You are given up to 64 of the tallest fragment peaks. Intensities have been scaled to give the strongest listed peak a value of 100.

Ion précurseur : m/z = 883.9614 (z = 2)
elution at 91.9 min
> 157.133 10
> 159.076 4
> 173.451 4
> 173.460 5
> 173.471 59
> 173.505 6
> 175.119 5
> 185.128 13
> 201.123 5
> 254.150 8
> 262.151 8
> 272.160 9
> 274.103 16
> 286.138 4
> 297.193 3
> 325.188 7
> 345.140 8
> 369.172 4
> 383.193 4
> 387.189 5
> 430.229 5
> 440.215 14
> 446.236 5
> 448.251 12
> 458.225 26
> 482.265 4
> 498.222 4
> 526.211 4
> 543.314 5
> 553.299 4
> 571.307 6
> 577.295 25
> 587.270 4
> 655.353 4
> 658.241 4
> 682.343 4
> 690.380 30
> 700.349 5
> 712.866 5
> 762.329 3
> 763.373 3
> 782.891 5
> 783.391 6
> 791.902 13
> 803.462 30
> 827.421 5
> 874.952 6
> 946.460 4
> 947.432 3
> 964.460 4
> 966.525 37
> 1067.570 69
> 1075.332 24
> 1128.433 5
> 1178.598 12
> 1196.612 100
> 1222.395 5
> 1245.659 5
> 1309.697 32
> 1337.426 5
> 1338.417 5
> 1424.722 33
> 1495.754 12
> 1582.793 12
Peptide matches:
* LASADIETYLLEK(+58.01)SR | moderate, 75%
Peak assignments: 1196.612 -> y9, 1067.570 -> y8, 966.525 -> y7, 1424.722 -> y11, 1309.697 -> y10, 690.380 -> y5, 803.462 -> y6, 458.225 -> b5, 577.295 -> y4, 274.103 -> internal SAD, 440.215 -> b5-H2O, 185.128 -> b2, 791.902 -> y13²⁺, 448.251 -> y3, 1582.793 -> y13, 1495.754 -> y12, 1178.598 -> y9-H2O, 157.133 -> a2, 272.160 -> b3, 254.150 -> b3-H2O, 262.151 -> y2, 345.140 -> internal ASAD, 325.188 -> b4-H2O, 571.307 -> b6, 874.952 -> p-H2O²⁺, 783.391 -> b8-H2O, 712.866 -> y11²⁺, 175.119 -> y1, 543.314 -> a6, 700.349 -> b7, 782.891 -> y13-H2O²⁺, 387.189 -> internal SADI, 430.229 -> a5, 827.421 -> y14²⁺, 655.353 -> y10²⁺, 159.076 -> internal AS, 553.299 -> b6-H2O, 964.460 -> b9, 682.343 -> b7-H2O

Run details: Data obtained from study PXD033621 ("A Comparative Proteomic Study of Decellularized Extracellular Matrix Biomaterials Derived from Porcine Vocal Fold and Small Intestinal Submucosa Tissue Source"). Species: Sus scrofa. Sample conditions: material: vocal fold; treatment: native (not decellularized). Enzyme used for proteolysis: trypsin. Source instrument: Orbitrap Fusion.